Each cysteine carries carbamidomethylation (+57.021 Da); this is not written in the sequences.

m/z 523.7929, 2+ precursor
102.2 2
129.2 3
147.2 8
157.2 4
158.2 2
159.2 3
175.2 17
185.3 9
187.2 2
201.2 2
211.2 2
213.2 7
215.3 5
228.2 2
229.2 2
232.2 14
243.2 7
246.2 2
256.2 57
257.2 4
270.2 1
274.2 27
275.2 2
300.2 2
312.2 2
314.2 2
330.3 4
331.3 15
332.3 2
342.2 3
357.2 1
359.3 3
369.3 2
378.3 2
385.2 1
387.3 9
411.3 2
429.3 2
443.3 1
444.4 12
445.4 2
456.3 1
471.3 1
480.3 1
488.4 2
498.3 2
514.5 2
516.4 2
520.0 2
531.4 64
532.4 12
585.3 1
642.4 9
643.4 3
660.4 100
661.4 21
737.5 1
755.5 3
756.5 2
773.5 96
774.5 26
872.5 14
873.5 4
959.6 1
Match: SSVLESLVGR - 0.90 or AAIM[Oxidation]AEIRR - 0.05
PTMs: none; Theoretical neutral mass: 1045.5768 Da; Error: -5.3 ppm; Measured neutral mass: 1045.571 Da; Order not fixed by the main ion series: S1-V3, G9-R10
Annotation (first sequence): 660.4 y6, 773.5 y7, 531.4 y5, 256.2 b3-H2O, 274.2 b3, 774.5 y7+i, 661.4 y6+i, 175.2 b2 or y1, 331.3 y3, 232.2 y2, 872.5 y8 or b9, 444.4 y4, 532.4 y5+i, 642.4 y6-H2O, 387.3 b4, 147.2 a2, 215.3 y2-NH3, 755.5 y7-H2O, 359.3 a4, 369.3 b4-H2O, 314.2 y3-NH3, 246.2 a3, 378.3 y7-H2O^2, 498.3 b5-H2O, 445.4 y4+i, 516.4 b5

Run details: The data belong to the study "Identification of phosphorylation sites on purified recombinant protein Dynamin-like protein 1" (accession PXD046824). This sample is of Homo sapiens origin. Note that the instrument was Orbitrap Fusion. MS2 resolution: low (0.5 m/z tolerance).